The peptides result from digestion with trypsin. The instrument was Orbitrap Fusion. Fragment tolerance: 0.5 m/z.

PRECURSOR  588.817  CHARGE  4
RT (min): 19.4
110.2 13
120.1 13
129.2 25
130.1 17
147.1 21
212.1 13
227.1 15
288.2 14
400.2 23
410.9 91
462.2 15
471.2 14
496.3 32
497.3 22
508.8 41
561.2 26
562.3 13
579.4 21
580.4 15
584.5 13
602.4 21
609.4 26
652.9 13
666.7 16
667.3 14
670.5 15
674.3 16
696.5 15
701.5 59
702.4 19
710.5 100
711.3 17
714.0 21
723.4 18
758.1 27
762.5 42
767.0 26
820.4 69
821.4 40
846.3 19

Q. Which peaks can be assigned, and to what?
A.
- immonium F, 120.1
- y1-H2O, 129.2
- y1, 147.1
- b3, 400.2
- y7^2, 410.9
- b4, 471.2
- y4, 496.3
- prec-H2O^4, 584.5
- b10^2, 602.4
- y5, 609.4
- b11^2, 666.7
- y12^2, 696.5
- b12-H2O^2, 701.5
- b12^2, 710.5
- y6, 723.4
- b13-H2O^2, 758.1
- b13^2, 767.0
- y7, 820.4
- y7 isotope, 821.4
- b7-H2O, 846.3

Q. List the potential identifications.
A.
- DFHAQKHPELESIPNLHVIK: secure, 99%